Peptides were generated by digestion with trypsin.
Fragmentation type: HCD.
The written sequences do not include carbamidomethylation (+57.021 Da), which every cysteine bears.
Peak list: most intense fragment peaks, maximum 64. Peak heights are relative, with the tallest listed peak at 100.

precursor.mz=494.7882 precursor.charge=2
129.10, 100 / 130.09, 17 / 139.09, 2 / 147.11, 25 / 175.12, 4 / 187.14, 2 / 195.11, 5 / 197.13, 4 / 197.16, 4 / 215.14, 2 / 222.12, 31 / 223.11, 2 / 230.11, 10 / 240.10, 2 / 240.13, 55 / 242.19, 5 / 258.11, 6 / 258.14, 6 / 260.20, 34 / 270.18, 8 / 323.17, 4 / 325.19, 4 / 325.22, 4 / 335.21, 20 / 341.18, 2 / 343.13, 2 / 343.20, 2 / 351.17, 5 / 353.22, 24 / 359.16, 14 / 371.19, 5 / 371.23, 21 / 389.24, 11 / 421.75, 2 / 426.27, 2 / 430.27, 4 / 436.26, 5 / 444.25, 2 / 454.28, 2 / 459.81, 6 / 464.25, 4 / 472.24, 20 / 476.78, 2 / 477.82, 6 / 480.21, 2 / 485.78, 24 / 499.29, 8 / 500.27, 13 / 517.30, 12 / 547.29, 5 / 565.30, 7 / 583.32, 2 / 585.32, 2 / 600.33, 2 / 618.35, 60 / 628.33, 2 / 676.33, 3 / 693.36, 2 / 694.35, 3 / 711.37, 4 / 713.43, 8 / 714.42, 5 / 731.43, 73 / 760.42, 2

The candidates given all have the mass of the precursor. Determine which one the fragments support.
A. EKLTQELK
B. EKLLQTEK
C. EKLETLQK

A, peptide EKLTQELK.

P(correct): 0.90
Could also be: EKITQEIK 0.10
Explained peaks (best match): 129.10 y1-H2O, 731.43 y6, 618.35 y5, 240.13 b2-H2O, 260.20 y2, 147.11 y1, 353.22 b3-H2O, 485.78 precursor-H2O(2+), 371.23 b3, 472.24 LTQE internal, 130.09 y1-NH3, 359.16 TQE internal, 500.27 y4-NH3, 517.30 y4, 389.24 y3, 230.11 TQ internal, 713.43 y6-H2O, 499.29 y4-H2O, 258.14 b2, 258.11 QE internal, 371.19 QEL internal, 242.19 y2-H2O, 430.27 y7(2+), 711.37 b6-H2O, 325.19 LTQ-H2O internal, 197.13 LT-H2O internal, 600.33 b5, 240.10 QE-H2O internal, 343.20 LTQ internal, 215.14 LT internal, 421.75 y7-NH3(2+), 187.14 LT-CO internal